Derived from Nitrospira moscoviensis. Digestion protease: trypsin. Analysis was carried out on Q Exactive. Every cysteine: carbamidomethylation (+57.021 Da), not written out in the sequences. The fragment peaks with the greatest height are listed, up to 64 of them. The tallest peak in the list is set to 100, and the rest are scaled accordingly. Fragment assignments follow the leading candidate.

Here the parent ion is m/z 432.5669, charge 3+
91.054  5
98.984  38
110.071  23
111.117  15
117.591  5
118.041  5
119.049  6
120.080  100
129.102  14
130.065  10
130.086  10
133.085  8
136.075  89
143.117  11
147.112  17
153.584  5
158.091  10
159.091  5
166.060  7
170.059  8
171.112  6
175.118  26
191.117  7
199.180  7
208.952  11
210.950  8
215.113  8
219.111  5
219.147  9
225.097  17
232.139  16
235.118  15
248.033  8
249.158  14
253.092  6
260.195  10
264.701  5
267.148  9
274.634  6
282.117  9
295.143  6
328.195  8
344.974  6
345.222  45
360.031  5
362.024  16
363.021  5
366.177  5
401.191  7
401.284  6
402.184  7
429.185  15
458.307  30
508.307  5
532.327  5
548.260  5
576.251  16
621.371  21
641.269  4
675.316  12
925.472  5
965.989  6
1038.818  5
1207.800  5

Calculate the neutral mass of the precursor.
1294.679 Da = 3 × (m/z − 1.00728).

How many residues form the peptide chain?
The peptide has 11 residues.

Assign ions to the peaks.
120.080: imm(F), 136.075: imm(Y), 345.222: y3, 458.307: y4, 175.118: y1, 110.071: imm(H), 621.371: y5, 225.097: b2, 232.139: y2, 576.251: b5, 429.185: b4, 675.316: b6, 143.117: int. LG-CO, 158.091: y1-NH3, 267.148: int. FF-CO, 282.117: b3, 328.195: y3-NH3, 215.113: y2-NH3, 401.191: a4, 171.112: int. LG, 295.143: int. FF, 548.260: a5

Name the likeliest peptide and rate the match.
SHGFFVYILGR
Probability correct: 99%

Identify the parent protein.
Uncharacterized protein (NITMOv2_1725, A0A0K2GB22), residues 321 to 331.